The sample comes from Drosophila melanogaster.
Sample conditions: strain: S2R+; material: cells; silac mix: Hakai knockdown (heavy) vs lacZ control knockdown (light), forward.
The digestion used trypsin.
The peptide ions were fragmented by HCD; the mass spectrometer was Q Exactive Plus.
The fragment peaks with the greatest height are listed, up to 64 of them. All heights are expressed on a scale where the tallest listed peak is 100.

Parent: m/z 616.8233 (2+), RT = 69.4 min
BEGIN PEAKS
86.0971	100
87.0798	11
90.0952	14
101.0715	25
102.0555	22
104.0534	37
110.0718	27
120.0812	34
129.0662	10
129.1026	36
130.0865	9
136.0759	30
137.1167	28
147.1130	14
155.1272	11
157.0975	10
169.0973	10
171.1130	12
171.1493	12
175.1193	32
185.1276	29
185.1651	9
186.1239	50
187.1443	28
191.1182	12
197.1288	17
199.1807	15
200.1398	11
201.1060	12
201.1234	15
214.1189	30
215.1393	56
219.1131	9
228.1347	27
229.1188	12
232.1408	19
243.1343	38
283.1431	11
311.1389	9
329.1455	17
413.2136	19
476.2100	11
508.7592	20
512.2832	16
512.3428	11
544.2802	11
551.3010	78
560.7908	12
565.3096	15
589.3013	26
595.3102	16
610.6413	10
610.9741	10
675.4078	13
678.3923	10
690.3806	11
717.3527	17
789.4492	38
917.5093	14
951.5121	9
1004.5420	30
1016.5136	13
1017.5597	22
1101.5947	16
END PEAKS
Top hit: MPSQNYTILR[Label:13C(6)15N(4)] - almost certain, 99%
Formula: C47[13C]6H87N11[15N]4O16S | Mass error: +5.0 ppm | Bonds covered: 7 of 9 | Protein: Protein ref(2)P (ref(2)P, P14199) | Residues: 25-34 | Taxon: Drosophila melanogaster
Identified fragments:
BEGIN PEAKS
86.0971	100 imm(L/I)
87.0798	11 none
90.0952	14 none
101.0715	25 imm(Q)
102.0555	22 none
104.0534	37 imm(M)
110.0718	27 none
120.0812	34 none
129.0662	10 none
129.1026	36 none
130.0865	9 none
136.0759	30 imm(Y)
137.1167	28 none
147.1130	14 none
155.1272	11 none
157.0975	10 none
169.0973	10 none
171.1130	12 none
171.1493	12 none
175.1193	32 none
185.1276	29 y1
185.1651	9 none
186.1239	50 none
187.1443	28 none
191.1182	12 none
197.1288	17 none
199.1807	15 none
200.1398	11 none
201.1060	12 a2
201.1234	15 none
214.1189	30 none
215.1393	56 none
219.1131	9 none
228.1347	27 none
229.1188	12 none
232.1408	19 none
243.1343	38 none
283.1431	11 none
311.1389	9 none
329.1455	17 none
413.2136	19 none
476.2100	11 none
508.7592	20 none
512.2832	16 none
512.3428	11 y4
544.2802	11 none
551.3010	78 y9 2+
560.7908	12 none
565.3096	15 none
589.3013	26 none
595.3102	16 none
610.6413	10 none
610.9741	10 none
675.4078	13 y5
678.3923	10 none
690.3806	11 none
717.3527	17 none
789.4492	38 y6
917.5093	14 y7
951.5121	9 none
1004.5420	30 y8
1016.5136	13 none
1017.5597	22 none
1101.5947	16 y9
END PEAKS